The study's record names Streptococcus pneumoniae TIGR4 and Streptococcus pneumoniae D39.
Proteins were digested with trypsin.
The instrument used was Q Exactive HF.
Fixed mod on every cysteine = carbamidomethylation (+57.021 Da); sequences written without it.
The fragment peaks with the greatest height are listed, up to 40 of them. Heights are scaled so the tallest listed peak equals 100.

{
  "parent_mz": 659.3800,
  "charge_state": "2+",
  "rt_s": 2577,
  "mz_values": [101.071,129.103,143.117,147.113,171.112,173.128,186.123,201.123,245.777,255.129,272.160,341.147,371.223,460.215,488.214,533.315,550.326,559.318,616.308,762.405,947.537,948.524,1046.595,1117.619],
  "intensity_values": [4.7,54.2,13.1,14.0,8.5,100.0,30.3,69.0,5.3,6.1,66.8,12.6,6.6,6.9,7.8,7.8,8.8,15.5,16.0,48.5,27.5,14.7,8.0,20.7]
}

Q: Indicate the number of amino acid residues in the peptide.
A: The peptide is 12 residues long.

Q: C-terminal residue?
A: K (lysine).

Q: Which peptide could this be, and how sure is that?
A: TVAVGKPDQFKK
Confidence in the match: confident

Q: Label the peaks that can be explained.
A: {"Q immonium": 101.071, "y1-H2O": 129.103, "internal VA-CO": 143.117, "y1": 147.113, "internal VA": 171.112, "a2": 173.128, "internal GK": 186.123, "b2": 201.123, "b3": 272.160, "b4": 371.223, "internal PDQF": 488.214, "y4-NH3": 533.315, "y4": 550.326, "y10^2": 559.318, "internal PDQFK": 616.308, "y6": 762.405, "y8": 947.537, "y9": 1046.595, "y10": 1117.619}

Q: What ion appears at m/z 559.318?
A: For m/z 559.318, the assignment is y10^2: the last 10 residues (AVGKPDQFKK), charge 2+.

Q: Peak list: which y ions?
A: y1, y4, y6, y8, y9 and y10.

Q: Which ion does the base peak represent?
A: m/z 173.128 is assigned as a2, that is, the first 2 residues (TV), charge 1+, minus CO.